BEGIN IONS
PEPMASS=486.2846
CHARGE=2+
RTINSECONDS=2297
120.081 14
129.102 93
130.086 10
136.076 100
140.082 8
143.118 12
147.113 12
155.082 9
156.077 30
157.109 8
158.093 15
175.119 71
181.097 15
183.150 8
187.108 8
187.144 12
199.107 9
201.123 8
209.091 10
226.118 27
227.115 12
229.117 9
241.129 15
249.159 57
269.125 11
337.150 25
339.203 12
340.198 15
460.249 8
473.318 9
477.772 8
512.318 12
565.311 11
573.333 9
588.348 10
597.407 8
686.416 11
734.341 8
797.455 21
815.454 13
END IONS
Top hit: RELIIGDR, probability 0.99
Modified residues: none
Chemical formula: C41H74N14O13
Matched intensity: 24%
Cleavages seen: 5 of 7
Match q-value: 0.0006
Order taken from the database: I5-D7
Ions assigned:
175.119,y1
797.455,b7
158.093,y1-17
815.454,y7
512.318,b4
686.416,y6
269.125,b2-17
573.333,y5
477.772,p-17(2+)
157.109,y1-18
460.249,y4

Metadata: Conditions of this sample: material: conidial surface peptides (trypsin shaving); medium: potato dextrose agar. The digestion used trypsin. Instrument for these spectra: Q Exactive HF.